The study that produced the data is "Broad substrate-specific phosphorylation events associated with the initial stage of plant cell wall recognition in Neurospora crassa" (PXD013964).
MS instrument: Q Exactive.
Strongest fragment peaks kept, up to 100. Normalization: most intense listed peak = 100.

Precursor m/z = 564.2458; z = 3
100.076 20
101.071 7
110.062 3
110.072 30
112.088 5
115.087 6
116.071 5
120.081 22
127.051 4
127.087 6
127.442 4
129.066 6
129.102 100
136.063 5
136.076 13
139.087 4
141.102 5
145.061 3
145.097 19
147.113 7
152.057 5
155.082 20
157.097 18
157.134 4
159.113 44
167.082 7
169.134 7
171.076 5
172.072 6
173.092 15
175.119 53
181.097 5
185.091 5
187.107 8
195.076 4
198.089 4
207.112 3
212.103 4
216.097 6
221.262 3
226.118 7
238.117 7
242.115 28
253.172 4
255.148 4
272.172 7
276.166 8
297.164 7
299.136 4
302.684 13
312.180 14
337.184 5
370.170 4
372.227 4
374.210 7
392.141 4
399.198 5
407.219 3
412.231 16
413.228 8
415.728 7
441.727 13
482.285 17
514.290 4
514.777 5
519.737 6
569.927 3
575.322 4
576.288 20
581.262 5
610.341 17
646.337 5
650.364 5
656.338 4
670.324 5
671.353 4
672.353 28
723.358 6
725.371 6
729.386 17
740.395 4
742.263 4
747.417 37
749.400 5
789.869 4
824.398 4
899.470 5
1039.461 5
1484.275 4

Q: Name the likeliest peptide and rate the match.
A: GVNGNIS(ph)EDDQGLHR
Probability correct: 0.99

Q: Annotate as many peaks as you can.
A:
m/z 129.102: a2
m/z 175.119: y1
m/z 110.072: Imm-H
m/z 157.097: b2
m/z 610.341: y5
m/z 482.285: y4
m/z 312.180: y2
m/z 101.071: Imm-Q
m/z 297.164: y5-17^2+
m/z 519.737: y9-98^2+
m/z 725.371: y6
m/z 112.088: Imm-R-17
m/z 399.198: internal NGNI
m/z 139.087: b2-18

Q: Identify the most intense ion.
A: The ion a2 gives the peak at m/z 129.102; it corresponds to the first 2 residues (GV), charge 1+, minus CO.